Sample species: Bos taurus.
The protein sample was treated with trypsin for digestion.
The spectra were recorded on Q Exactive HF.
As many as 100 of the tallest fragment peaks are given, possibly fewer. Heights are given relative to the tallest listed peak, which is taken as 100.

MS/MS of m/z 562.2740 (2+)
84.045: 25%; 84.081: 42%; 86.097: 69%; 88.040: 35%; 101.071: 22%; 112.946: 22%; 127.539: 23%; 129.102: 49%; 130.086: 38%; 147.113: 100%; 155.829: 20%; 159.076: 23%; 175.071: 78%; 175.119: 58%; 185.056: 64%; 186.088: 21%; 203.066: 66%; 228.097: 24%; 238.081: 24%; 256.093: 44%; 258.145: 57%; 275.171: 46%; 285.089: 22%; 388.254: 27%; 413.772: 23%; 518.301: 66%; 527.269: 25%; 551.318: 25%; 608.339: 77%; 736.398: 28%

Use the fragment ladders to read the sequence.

The precursor, m/z 562.2740 with charge state 2+, has neutral mass 1122.533 Da.

Take water plus a proton (19.018) as the start and read the y series from the C-terminus:
y1 147.113: +128.095 = K
y2 275.171: +128.058 = Q
y3 388.254: +113.083 = L/I
y4 551.318: +163.064 = Y
y5 608.339: +57.021 = G
y6 736.398: +128.059 = Q
Last y -> MH+ (whole peptide): 387.14 = residues not identified by this step

That gives <gap 387.14>QGYLQK; these steps do not settle the rest. L stands for leucine or isoleucine, which have the same mass.

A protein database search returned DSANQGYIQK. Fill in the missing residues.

Gap 387.14 -> DSAN (387.139)
Calculated mass 1122.531 Da; observed 1122.533 Da.

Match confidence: secure
Ions assigned: [(147.113, "y1"), (175.071, "a2"), (608.339, "y5"), (86.097, "imm. L/I"), (203.066, "b2"), (185.056, "b2-H2O"), (258.145, "y2-NH3"), (129.102, "y1-H2O"), (275.171, "y2"), (256.093, "b3-H2O"), (84.081, "imm. K-NH3"), (130.086, "y1-NH3"), (88.040, "a1"), (736.398, "y6"), (388.254, "y3"), (551.318, "y4"), (84.045, "imm. Q-NH3"), (159.076, "SA internal"), (101.071, "imm. Q"), (186.088, "AN internal")]